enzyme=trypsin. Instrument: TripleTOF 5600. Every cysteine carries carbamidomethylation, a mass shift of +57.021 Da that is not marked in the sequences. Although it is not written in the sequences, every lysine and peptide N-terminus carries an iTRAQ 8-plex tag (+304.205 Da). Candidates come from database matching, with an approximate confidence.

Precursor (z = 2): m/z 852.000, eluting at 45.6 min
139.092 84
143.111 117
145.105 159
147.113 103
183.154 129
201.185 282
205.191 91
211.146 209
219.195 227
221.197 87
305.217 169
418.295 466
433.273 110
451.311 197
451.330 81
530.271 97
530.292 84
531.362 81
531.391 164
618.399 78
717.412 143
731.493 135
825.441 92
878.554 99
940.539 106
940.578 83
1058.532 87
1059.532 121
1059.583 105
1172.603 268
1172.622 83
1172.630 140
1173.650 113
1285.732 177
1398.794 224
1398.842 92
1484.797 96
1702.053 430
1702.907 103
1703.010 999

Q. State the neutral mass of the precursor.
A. Using (m/z − 1.00728) × 2, the mass is 1701.985 Da.

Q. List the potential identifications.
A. IISIFSGTEK 90%

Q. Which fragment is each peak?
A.
y1+	451.311
y5+	825.441
y8+	1172.630
y9+	1285.732
b1+	418.295
b3+	618.399
b4+	731.493
b5+	878.554
parent+	1703.010

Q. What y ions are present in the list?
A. y1, y5, y8 and y9.

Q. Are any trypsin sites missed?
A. None.

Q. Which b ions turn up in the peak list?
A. b1, b3, b4 and b5.

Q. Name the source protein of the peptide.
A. non-specific serine/threonine protein kinase (PAK2, A0ABI7XA10), residues 53 to 62.